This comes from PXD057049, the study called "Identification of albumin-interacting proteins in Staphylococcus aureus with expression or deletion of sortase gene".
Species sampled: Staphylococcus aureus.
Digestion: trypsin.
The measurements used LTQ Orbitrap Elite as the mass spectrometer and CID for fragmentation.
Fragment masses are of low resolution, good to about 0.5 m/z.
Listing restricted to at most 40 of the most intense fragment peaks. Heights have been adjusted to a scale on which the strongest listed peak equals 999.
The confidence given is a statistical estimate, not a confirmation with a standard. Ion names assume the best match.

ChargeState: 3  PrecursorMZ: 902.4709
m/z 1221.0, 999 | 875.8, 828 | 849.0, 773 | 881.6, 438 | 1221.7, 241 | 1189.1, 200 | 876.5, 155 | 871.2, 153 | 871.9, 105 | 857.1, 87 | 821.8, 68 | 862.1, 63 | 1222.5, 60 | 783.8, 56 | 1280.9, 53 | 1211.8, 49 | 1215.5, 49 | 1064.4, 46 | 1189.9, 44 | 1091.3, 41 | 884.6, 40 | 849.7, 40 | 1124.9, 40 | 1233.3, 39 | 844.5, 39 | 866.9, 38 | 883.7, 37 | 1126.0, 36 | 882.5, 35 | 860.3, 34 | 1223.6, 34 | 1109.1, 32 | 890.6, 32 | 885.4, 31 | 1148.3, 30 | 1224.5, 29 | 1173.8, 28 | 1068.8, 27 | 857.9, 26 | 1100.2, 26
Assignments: y10 at 1215.5 | y21++ at 1221.0 | y22+++ +K at 857.1
ID: HKPKATEEQLKTVM[+15.9949]ENFVAFVDK (probable, 90%)
PTMs: oxidation on M14
Formula: C121H193N31O37S
Precursor error: +0.5 ppm
Matched intensity: 22%
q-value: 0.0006
Species: Bos taurus
Observed mass: 2704.391 Da
Stretches of unproven order: P3-V13, M14-K23